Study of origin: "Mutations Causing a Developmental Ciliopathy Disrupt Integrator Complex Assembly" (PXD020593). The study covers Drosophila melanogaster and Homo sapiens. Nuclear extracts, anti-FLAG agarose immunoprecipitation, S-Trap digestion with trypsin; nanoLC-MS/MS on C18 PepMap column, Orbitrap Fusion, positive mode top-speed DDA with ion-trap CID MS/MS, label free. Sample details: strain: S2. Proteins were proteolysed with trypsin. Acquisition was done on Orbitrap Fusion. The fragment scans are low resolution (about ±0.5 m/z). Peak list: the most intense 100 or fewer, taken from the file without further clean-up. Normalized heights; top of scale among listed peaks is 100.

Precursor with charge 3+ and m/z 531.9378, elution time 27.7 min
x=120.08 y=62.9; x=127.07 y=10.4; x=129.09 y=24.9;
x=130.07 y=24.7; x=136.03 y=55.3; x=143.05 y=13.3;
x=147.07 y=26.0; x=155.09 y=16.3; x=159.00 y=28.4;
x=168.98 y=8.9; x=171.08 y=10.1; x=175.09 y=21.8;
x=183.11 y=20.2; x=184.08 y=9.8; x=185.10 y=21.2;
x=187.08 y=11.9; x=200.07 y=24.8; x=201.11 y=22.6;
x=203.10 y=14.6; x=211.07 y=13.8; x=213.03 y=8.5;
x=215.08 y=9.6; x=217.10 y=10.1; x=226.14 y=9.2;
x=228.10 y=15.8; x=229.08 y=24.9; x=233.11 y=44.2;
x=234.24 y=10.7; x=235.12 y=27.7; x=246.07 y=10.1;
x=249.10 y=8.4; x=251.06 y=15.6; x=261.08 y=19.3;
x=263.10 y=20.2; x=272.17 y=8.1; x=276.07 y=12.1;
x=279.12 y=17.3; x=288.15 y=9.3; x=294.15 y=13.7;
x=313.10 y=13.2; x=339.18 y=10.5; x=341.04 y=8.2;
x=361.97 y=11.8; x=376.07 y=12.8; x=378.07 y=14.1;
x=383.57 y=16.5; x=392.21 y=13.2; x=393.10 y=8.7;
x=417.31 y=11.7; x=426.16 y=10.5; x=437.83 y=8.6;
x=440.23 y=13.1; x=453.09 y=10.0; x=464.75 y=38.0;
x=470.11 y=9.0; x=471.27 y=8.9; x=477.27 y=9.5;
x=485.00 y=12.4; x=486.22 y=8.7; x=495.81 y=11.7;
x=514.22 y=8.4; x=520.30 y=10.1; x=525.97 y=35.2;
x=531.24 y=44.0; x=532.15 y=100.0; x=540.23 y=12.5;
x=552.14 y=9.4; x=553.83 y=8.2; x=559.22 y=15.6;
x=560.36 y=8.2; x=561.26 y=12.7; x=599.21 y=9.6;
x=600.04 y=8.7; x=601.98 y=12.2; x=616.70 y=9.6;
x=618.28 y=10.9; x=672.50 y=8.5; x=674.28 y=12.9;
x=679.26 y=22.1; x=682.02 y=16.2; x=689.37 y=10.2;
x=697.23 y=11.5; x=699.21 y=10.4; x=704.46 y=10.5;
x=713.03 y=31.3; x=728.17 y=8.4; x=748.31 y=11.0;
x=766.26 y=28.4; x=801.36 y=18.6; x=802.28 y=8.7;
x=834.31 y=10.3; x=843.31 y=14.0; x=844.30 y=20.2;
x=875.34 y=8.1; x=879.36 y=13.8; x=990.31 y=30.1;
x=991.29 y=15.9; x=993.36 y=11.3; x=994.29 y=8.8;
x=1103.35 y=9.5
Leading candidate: LDYVIFDEAHMLK (prob. 0.99)
PTMs: none | Elemental formula: C74H112N16O21S | Calculated mass: 1592.7909 Da | Precursor error: +0.4 ppm | Source protein: SWI/SNF-related matrix-associated actin-dependent regulator of chromatin subfamily A containing DEAD/H box 1 homolog (Etl1, Q9VL72) | Location: 416-428 | Taxon: Drosophila melanogaster | Neutral mass: 1592.792 Da | Stretches of unproven order: L1-D2, V4-I5, D7-E8, A9-L12
Fragment assignments: 147.07 [y1]; 599.21 [y5]; 843.31 [y7]; 990.31 [y8]; 495.81 [y8^2]; 601.98 [y10^2]; 229.08 [b2]; 392.21 [b3]; 129.09 [y1-H2O]; 211.07 [b2-H2O]; 525.97 [precursor-H2O^3]; 120.08 [Imm-F]; 136.03 [Imm-Y]; 991.29 [y8 iso1]